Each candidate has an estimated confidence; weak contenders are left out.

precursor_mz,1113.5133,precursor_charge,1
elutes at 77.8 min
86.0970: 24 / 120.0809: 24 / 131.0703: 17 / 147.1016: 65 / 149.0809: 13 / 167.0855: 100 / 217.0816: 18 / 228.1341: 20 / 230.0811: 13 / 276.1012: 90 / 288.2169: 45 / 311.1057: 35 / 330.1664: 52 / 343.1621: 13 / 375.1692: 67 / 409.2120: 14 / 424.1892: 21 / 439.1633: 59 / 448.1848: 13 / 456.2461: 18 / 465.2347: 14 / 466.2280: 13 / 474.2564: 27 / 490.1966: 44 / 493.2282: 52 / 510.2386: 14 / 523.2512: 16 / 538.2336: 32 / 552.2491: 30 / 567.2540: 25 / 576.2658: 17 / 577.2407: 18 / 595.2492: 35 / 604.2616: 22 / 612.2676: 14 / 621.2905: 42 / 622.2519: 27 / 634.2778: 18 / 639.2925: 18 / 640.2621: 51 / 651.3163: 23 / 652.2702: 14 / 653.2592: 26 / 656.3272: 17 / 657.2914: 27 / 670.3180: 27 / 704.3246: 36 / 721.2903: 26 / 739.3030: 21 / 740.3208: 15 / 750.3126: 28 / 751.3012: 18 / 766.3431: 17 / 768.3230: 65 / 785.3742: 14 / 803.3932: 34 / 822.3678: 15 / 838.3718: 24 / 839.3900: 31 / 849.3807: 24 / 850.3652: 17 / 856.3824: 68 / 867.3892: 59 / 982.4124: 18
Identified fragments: 474.26 is y(4)+, 621.29 is y(5)+, 217.08 is b(2)+, 330.17 is b(3)+, 493.23 is b(4)+, 640.26 is b(5)+, 768.32 is b(6)+, 867.39 is b(7)+, 982.41 is b(8)+, 456.25 is y(4)-H2O+, 604.26 is y(5)-NH3+, 766.34 is y(6)-H2O+, 576.27 is b(5)-CH4SO+, 622.25 is b(5)-H2O+, 704.32 is b(6)-CH4SO+, 750.31 is b(6)-H2O+, 751.30 is b(6)-NH3+, 803.39 is b(7)-CH4SO+, 849.38 is b(7)-H2O+, 850.37 is b(7)-NH3+, 465.23 is a(4)+, 612.27 is a(5)+, 839.39 is a(7)+, 343.16 is internal QVD, 375.17 is internal M[+15.9949]QV, 424.19 is internal LYM[+15.9949], 439.16 is internal YM[+15.9949]Q, 490.20 is internal M[+15.9949]QVD, 538.23 is internal YM[+15.9949]QV, 552.25 is internal LYM[+15.9949]Q, 86.10 is imm(L/I)
Top candidate: SELYM[+15.9949]QVDL (prob. 99%)
Calculated mass: 1112.5060 Da; Precursor mass error: +0.0 ppm; Share of listed intensity explained: 52%; Species: Homo sapiens

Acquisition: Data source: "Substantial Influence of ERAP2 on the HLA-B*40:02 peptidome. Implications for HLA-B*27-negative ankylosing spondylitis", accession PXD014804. Species of origin: Homo sapiens. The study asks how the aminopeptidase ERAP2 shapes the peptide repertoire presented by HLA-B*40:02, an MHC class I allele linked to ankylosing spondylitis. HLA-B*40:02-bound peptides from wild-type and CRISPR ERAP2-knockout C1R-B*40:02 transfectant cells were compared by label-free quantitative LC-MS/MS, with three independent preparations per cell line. HLA class I peptides immunopurified from 1x10^9 cells with W6/32 antibody, eluted with 1% TFA, 5 kDa filtered; Reprosil C18-Aqua capillary column, 180 min 7-40% acetonitrile gradient, Q Exactive Plus data-dependent MS/MS. Was there a digestion step? No, the peptides were measured without protease treatment. Note that fragmentation was by HCD.